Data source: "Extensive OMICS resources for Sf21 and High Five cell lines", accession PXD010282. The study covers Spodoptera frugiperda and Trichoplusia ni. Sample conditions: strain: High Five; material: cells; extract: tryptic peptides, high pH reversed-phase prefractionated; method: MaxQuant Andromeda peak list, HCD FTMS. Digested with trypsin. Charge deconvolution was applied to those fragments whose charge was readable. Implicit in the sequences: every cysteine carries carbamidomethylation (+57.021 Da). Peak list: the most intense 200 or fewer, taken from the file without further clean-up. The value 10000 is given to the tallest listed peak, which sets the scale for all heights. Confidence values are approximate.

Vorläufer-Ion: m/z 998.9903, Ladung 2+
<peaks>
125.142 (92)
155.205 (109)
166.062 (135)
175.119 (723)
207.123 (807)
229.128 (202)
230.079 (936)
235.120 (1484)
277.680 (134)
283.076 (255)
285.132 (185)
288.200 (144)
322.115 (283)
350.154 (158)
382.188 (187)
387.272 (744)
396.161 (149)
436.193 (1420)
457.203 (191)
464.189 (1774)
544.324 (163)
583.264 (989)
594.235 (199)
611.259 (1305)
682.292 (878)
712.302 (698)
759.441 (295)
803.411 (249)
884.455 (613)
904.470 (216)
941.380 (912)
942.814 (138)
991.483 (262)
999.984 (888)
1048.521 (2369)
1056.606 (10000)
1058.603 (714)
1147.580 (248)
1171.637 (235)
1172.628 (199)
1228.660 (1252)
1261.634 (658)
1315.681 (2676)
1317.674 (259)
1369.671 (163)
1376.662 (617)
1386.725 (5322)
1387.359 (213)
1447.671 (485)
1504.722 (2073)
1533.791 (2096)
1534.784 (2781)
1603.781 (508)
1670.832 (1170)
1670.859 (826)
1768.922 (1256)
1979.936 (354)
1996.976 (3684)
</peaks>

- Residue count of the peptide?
  Residue count: 19.

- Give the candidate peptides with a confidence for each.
  DNPHFASGDPSIAVSDVLR
Est. probability: 99%

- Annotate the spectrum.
  175.119 is y1 | 288.200 is y2 | 387.272 is y3 | 759.441 is y7 | 1056.606 is y10 | 1171.637 is y11 | 1228.660 is y12 | 1315.681 is y13 | 1386.725 is y14 | 1533.791 is y15 | 1670.859 is y16 | 884.455 is y17 2+ | 230.079 is b2 | 464.189 is b4 | 611.259 is b5 | 682.292 is b6 | 941.380 is b9 | 594.235 is b5-NH3 | 436.193 is a4 | 583.264 is a5 | 1996.976 is prec | 207.123 is internal-PH-CO | 235.120 is internal-PH | 382.188 is internal-PHF | 1534.784 is y15 isotope

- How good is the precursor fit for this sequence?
  From the calculated m/z, 998.9898, an error of +0.5 ppm follows.

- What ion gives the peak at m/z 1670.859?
  m/z 1670.859 is y16: the last 16 residues (HFASGDPSIAVSDVLR), charge 1+.